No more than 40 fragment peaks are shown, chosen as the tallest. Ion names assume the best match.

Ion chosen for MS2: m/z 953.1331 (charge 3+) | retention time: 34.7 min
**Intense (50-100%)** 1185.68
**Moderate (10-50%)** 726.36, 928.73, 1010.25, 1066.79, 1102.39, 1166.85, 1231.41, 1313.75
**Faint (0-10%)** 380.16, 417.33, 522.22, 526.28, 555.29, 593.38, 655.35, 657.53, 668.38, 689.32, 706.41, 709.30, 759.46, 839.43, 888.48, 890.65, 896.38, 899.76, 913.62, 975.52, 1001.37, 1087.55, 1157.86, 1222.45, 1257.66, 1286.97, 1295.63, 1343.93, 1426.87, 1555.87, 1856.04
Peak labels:
417.33: y_3
526.28: b_4
593.38: y_10++
655.35: b_5
657.53: y_11++
709.30: b_6-NH3
726.36: b_6
759.46: y_6
839.43: b_7
888.48: y_7
896.38: y_23+++
928.73: y_16++
975.52: y_8
1010.25: y_17++
1066.79: y_18++
1102.39: y_19++
1157.86: y_20-H2O++
1166.85: y_20++
1185.68: y_10
1231.41: y_21++
1313.75: y_11
1343.93: y_23++
1426.87: y_12
1555.87: y_13
1856.04: y_16
Candidate peptides:
1. [Carbamidomethyl]-NPQEEAIYGNEEIKPLSENLDELR - 0.80

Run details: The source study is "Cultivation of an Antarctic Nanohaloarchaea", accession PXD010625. Enzyme used for proteolysis: trypsin. MS instrument: Orbitrap Fusion Lumos. Fragment tolerance: 0.5 m/z.